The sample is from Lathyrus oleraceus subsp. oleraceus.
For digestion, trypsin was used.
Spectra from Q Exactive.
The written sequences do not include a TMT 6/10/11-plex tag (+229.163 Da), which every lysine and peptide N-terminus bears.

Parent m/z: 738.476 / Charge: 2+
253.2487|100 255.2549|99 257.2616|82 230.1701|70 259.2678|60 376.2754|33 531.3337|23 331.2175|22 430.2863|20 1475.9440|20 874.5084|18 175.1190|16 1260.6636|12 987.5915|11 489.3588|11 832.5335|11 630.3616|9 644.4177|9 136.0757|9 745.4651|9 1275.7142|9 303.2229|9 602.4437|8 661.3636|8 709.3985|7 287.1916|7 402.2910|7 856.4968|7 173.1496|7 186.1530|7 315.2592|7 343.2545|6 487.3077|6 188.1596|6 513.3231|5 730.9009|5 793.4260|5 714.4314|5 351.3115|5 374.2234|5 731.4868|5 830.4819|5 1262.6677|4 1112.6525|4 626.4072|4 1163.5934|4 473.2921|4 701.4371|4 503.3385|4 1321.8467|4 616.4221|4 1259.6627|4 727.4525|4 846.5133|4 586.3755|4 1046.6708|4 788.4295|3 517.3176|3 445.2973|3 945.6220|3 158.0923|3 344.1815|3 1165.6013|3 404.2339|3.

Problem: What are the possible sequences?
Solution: TVTITELIK - 99%

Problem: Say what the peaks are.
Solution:
230.17  whole tag
376.28  y(1)
531.33  b(3)
331.22  b(1)
430.29  b(2)
1475.94  precursor
874.51  b(6)
987.59  b(7)
489.36  y(2)
832.53  y(5)
644.42  b(4)
745.47  b(5)
303.22  a(1)
602.44  y(3)
402.29  a(2)
856.50  b(6)-H2O
513.32  b(3)-H2O
731.49  y(4)
626.41  b(4)-H2O
503.34  a(3)
616.42  a(4)
727.45  b(5)-H2O
846.51  a(6)
1046.67  y(7)
945.62  y(6)
344.18  ITE internal

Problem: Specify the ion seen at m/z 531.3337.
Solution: m/z 531.3337 is labelled b(3), which refers to the first 3 residues (TVT), charge 1+.